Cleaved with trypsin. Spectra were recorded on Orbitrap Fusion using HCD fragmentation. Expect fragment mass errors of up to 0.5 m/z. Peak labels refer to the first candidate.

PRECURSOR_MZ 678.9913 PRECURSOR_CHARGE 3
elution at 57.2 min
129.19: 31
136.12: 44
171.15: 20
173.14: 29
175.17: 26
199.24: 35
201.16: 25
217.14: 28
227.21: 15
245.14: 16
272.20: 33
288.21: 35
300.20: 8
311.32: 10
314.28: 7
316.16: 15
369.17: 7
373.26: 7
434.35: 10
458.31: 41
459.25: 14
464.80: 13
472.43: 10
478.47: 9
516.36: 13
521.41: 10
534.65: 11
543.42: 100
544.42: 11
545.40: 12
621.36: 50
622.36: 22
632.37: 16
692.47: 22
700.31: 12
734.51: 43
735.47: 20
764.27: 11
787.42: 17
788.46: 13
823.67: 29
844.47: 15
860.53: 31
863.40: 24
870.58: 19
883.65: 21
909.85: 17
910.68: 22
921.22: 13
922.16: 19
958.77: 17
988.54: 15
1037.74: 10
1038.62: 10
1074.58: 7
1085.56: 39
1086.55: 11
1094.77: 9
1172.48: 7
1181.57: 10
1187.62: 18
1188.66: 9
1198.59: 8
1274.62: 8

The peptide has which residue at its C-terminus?
R, that is, arginine.

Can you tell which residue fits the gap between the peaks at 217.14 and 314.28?
Delta = 97.14; match: proline (P) (residue mass 97.05).

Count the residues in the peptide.
The peptide is 18 residues long.

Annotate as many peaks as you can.
y5: 621.36
imm. Y: 136.12
y6: 734.51
y4: 458.31
y2: 272.20
b2: 217.14
y1: 175.17
y3++: 201.16
y7: 863.40
y5 iso1: 622.36
y6 iso1: 735.47
b17-H2O++: 922.16
y11: 1187.62
y4 iso1: 459.25
b10-H2O++: 521.41
y5++: 311.32
y11 iso1: 1188.66
y12: 1274.62
b3: 314.28
b11: 1172.48

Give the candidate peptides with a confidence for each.
TDPFYHSPGGLELYGEPR, 99%